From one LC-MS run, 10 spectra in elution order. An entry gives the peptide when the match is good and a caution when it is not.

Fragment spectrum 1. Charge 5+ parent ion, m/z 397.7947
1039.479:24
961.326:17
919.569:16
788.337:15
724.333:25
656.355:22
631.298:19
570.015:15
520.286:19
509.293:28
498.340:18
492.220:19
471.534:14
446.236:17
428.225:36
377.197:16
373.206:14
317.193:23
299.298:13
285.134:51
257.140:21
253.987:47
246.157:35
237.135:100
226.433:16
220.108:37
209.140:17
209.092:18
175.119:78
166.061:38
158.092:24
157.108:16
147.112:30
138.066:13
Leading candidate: VHC[Carbamidomethyl]VERPSSEGVRDMAR (probable)
Share of listed intensity explained: 40% | Cleavages seen: 5 of 16 | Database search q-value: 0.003 | Protein: Mitochondrial RNA binding complex 1 subunit (LtaPh_3327400, A0A640KWS6) | Precursor neutral mass: 1983.937 Da | Order not fixed by the main ion series: V1-H2, C3-R13
Ions assigned: y1-H2O 157.108 | y1-NH3 158.092 | y1 175.119 | a2 209.140 | b2 237.135 | y2 246.157 | y3 377.197 | RPSS internal 428.225 | y4 492.220 | y5-NH3 631.298

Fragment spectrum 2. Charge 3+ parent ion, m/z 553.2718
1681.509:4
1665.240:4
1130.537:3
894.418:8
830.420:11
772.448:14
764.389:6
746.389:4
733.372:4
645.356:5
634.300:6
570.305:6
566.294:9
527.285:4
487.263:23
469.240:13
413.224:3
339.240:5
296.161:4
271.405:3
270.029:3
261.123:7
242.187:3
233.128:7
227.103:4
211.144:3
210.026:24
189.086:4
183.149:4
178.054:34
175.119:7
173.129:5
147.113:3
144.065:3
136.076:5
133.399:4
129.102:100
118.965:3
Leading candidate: KNPEPPTPYM[Oxidation]PSQR (probable)
Share of listed intensity explained: 26% | Cleavages seen: 6 of 13 | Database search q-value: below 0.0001 | Protein: Uncharacterized protein (LtaPh_2005600, A0A640KEI6) | Precursor neutral mass: 1656.794 Da | Order not fixed by the main ion series: K1-E4, P6-T7, P8-Y9, P11-Q13
Ions assigned: Imm-Y 136.076 | y1 175.119 | PPT internal 296.161 | b4 469.240 | y4 487.263 | b5 566.294 | y5 634.300 | b7-H2O 746.389 | b7 764.389 | y7-CH4SO 830.420 | y7 894.418

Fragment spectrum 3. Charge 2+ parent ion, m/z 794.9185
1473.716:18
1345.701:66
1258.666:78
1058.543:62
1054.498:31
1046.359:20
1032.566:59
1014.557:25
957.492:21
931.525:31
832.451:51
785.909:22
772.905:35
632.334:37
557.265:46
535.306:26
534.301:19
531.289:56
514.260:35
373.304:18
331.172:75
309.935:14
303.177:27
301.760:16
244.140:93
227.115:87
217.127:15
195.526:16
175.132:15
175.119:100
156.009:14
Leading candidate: SRSPETVSITPGTTR (confident)
Share of listed intensity explained: 79% | Cleavages seen: 8 of 14 | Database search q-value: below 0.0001 | Protein: G domain-containing protein (LtaPh_3551800, A0A640KTU8) | Precursor neutral mass: 1587.822 Da | Order not fixed by the main ion series: S1-R2, P4-E5, S8-I9, P11-T14
Ions assigned: y1 175.119 | b2-NH3 227.115 | b2 244.140 | a3 303.177 | b3 331.172 | y5-NH3 514.260 | y5 531.289 | b5 557.265 | y6 632.334 | parent-H2O^2 785.909 | y8 832.451 | y9 931.525 | b9 957.492 | y10-H2O 1014.557 | y10 1032.566 | b10 1058.543 | y12 1258.666 | y13 1345.701

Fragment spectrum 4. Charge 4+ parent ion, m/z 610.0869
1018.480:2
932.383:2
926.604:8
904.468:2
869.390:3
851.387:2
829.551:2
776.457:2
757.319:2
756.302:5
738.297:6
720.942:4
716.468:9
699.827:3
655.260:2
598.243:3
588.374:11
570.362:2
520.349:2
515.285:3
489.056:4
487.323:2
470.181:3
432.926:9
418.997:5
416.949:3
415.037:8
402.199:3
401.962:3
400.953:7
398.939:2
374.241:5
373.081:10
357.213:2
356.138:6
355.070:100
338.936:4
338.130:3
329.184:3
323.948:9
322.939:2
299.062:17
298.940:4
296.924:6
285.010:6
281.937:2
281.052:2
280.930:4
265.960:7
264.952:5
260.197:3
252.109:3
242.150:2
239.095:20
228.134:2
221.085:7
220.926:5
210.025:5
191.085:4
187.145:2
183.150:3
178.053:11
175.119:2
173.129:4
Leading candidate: SMHNQGTLQSAKDLPIKTINIK (confident)
Share of listed intensity explained: 25% | Cleavages seen: 15 of 21 | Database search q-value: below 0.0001 | Protein: Uncharacterized protein (LtaPh_2824300, A0A640KLN4) | Precursor neutral mass: 2436.318 Da | Order not fixed by the main ion series: S1-H3, S10-D13, I21-K22
Ions assigned: a2 191.085 | y2 260.197 | LQS internal 329.184 | b3-H2O 338.130 | b3 356.138 | y3-NH3 357.213 | y3 374.241 | SAKD internal 402.199 | b4 470.181 | y4 487.323 | y9^2 520.349 | y5-H2O 570.362 | y5 588.374 | b5 598.243 | b6 655.260 | b13^2 699.827 | y6 716.468 | y13^2 720.942 | b7-H2O 738.297 | b7 756.302 | y14-NH3^2 776.457 | y7 829.551 | b8-H2O 851.387 | b8 869.390 | y8 926.604

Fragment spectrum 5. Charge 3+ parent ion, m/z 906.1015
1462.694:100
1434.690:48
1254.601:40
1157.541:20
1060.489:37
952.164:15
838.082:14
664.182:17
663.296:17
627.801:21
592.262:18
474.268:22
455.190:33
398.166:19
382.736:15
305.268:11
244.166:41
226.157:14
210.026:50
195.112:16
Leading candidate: [Gln->pyro-Glu]-QSAQGASPLRPEEGAPPPDATSDERGL (possible)
Precursor neutral mass: 2715.283 Da
Ions assigned: PP internal 195.112 | b4 398.166 | b5 455.190 | y4 474.268 | y12^2 627.801 | y10 1060.489 | y11 1157.541 | y12 1254.601 | a15 1434.690 | b15 1462.694

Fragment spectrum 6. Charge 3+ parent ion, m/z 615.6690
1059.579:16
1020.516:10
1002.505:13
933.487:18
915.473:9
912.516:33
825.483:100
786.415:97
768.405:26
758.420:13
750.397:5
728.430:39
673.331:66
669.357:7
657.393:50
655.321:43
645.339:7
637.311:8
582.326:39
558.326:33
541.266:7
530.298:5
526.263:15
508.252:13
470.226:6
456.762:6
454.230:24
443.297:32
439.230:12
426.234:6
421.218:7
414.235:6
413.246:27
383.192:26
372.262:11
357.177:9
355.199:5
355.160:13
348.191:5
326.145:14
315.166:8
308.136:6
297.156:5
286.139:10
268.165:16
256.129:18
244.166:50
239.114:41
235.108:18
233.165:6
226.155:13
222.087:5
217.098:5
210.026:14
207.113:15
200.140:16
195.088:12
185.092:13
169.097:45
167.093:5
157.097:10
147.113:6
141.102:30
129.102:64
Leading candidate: THSLSFLFSPAVDAKPK (confident)
Share of listed intensity explained: 92% | Cleavages seen: 15 of 16 | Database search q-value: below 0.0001 | Protein: TRUD domain-containing protein (LtaPh_1112700, A0A640KAZ6) | Precursor neutral mass: 1843.985 Da | Order not fixed by the main ion series: T1-H2
Ions assigned: y1-H2O 129.102 | PA-CO internal 141.102 | y1 147.113 | SP-CO internal 157.097 | PA internal 169.097 | SP internal 185.092 | AK internal 200.140 | SF-CO internal 207.113 | SF-H2O internal 217.098 | y2-H2O 226.155 | SF internal 235.108 | b2 239.114 | y2 244.166 | SPA internal 256.129 | PAV internal 268.165 | AVD internal 286.139 | b3-H2O 308.136 | DAK internal 315.166 | b3 326.145 | LSF internal 348.191 | SPAV internal 355.199 | AVDA internal 357.177 | y3 372.262 | PAVD internal 383.192 | y8^2 413.246 | VDAK internal 414.235 | b4-H2O 421.218 | b4 439.230 | y4 443.297 | PAVDA internal 454.230 | y9^2 456.762 | b5-H2O 508.252 | b5 526.263 | y10^2 530.298 | y5 558.326 | PAVDAK internal 582.326 | a6 645.339 | b6-H2O 655.321 | y6 657.393 | b6 673.331 | y7 728.430 | a7 758.420 | b7-H2O 768.405 | b7 786.415 | y8 825.483 | y9 912.516 | b8-H2O 915.473 | b8 933.487 | b9-H2O 1002.505 | b9 1020.516 | y10 1059.579

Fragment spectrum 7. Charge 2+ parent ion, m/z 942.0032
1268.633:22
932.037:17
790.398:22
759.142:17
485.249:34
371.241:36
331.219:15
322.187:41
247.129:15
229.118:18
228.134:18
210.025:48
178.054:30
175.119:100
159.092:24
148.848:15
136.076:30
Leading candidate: ALHYLEAMENARIPVR (probable)
Share of listed intensity explained: 52% | Cleavages seen: 4 of 15 | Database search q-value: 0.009 | Protein: Pentacotripeptide-repeat region of PRORP domain-containing protein (LtaPh_2017200, A0A640KET7) | Precursor neutral mass: 1881.992 Da | Order not fixed by the main ion series: A1-H3, L5-I13, P14-V15
Ions assigned: Imm-Y 136.076 | y1 175.119 | b3 322.187 | y3 371.241 | b4 485.249 | y11-NH3 1268.633

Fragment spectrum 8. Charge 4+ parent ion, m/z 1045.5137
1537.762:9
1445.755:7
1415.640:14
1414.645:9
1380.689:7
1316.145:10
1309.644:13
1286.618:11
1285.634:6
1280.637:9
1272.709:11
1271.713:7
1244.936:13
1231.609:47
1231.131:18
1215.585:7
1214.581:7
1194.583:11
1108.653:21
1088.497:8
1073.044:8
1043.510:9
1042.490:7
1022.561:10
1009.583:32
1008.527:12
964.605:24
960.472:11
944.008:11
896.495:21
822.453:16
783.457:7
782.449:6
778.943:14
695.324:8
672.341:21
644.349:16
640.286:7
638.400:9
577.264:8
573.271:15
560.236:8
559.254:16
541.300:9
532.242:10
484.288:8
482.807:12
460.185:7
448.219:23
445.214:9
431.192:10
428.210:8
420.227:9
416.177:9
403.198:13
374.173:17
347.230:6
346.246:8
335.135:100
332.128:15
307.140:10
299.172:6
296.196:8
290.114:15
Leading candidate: GNYIETQDAIWEKATADQEEGWSPATHADGLRPGLPVR (probable)
Share of listed intensity explained: 41% | Cleavages seen: 14 of 37 | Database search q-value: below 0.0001 | Protein: Uncharacterized protein (LtaPh_2719700, A0A640KKQ5) | Precursor neutral mass: 4178.026 Da | Order not fixed by the main ion series: G1-Y3, T6-I10, W11-K13, T15-A16, D17-Q18, G21-W22, P24-D29, G30-R32, P33-R38
Ions assigned: a3 307.140 | b3 335.135 | TQDA internal 416.177 | a4 420.227 | b4-NH3 431.192 | b4 448.219 | EGWS internal 460.185 | y9^2 482.807 | b5-H2O 559.254 | b5-NH3 560.236 | b5 577.264 | y6 638.400 | y15^2 778.943 | y16^2 822.453 | y18^2 944.008 | y9 964.605 | y19^2 1008.527 | y20^2 1073.044 | b10-NH3 1088.497 | y22^2 1194.583 | y24^2 1280.637 | y25^2 1316.145 | y28^2 1537.762

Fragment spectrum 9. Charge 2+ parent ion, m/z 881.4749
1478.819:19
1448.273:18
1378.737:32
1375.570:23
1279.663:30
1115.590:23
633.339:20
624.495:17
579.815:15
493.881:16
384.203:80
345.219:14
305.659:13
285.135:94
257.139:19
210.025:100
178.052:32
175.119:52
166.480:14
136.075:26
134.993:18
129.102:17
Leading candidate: FHVVELFKEMVLDR (probable)
Share of listed intensity explained: 47% | Cleavages seen: 5 of 13 | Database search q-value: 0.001 | Protein: Mitochondrial RNA binding complex 1 subunit (LtaPh_3327400, A0A640KWS6) | Precursor neutral mass: 1760.935 Da | Order not fixed by the main ion series: F1-H2, E5-E9, M10-D13
Ions assigned: y1 175.119 | a2 257.139 | b2 285.135 | b3 384.203 | y5 633.339 | y10 1279.663 | y11 1378.737

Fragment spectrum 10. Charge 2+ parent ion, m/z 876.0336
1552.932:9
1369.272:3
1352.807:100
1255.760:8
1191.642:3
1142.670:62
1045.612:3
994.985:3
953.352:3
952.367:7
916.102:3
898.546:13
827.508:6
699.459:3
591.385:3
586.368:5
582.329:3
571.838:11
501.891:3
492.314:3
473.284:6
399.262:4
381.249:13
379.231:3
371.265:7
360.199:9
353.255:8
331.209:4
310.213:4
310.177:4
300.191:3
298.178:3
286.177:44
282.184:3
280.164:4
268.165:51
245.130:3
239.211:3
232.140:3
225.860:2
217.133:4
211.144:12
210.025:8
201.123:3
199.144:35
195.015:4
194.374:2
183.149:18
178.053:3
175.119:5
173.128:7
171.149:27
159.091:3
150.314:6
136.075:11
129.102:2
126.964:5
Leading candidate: VVSLPLPFAQLLLANR (confident)
Share of listed intensity explained: 82% | Cleavages seen: 13 of 15 | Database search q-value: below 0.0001 | Protein: SAM-dependent MTase RsmB/NOP-type domain-containing protein (LtaPh_1712800, A0A640KE08) | Precursor neutral mass: 1750.053 Da | Order not fixed by the main ion series: A14-N15
Ions assigned: a2 171.149 | SL-CO internal 173.128 | y1 175.119 | LP-CO internal 183.149 | b2 199.144 | SL internal 201.123 | LP internal 211.144 | PF-CO internal 217.133 | PF internal 245.130 | b3-H2O 268.165 | SLP-H2O internal 280.164 | VSL-H2O internal 282.184 | b3 286.177 | SLP internal 298.178 | VSL internal 300.191 | y3 360.199 | a4 371.265 | b4-H2O 381.249 | b4 399.262 | y4 473.284 | y10^2 571.838 | y5 586.368 | b6-H2O 591.385 | y6 699.459 | y7 827.508 | y8 898.546 | y9 1045.612 | y10 1142.670 | y11 1255.760 | y12 1352.807 | y14 1552.932

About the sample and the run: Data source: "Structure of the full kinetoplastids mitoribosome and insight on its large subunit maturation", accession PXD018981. Species listed for the study: Leishmania tarentolae and Trypanosoma cruzi cruzi. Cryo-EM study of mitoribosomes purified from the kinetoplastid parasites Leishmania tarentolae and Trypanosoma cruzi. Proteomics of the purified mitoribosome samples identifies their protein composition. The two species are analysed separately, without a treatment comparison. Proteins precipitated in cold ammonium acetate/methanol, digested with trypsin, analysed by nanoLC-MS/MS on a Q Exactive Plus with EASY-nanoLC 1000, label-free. The digesting enzyme was trypsin. MS/MS fragmentation: HCD.